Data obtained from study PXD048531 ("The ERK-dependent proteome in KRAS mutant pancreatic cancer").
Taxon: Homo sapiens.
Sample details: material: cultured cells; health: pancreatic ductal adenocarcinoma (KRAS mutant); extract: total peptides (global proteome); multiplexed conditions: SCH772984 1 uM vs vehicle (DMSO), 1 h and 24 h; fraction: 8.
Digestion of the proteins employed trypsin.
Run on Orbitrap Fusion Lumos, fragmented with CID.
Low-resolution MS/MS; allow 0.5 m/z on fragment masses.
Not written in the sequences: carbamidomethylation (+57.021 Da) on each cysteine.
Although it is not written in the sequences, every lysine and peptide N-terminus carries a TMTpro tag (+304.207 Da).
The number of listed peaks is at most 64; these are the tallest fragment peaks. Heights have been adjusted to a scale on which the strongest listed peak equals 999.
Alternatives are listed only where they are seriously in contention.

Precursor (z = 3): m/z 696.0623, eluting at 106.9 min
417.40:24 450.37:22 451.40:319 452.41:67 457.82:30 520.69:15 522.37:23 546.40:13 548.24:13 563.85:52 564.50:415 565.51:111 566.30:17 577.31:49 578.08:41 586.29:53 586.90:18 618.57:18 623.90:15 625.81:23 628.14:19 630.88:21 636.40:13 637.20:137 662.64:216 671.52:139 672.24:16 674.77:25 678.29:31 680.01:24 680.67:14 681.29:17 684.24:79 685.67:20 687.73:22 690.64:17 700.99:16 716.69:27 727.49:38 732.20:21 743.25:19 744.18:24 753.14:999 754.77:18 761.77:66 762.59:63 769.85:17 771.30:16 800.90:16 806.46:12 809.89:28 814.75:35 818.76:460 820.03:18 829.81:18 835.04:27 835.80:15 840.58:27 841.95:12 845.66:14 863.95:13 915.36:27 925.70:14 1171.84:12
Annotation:
m/z 451.40: y1
m/z 564.50: y2
m/z 637.20: b8++
m/z 671.52: b9-H2O++
m/z 727.49: y3
m/z 753.14: b10-H2O++
m/z 814.75: y4
m/z 818.76: b11++
Hits: {"FETFQTITSYIK": "99%"}
Monoisotopic mass: 2085.1643 Da
Precursor error: +0.4 ppm
Cleavages seen: 4 of 11
Protein's organism: Homo sapiens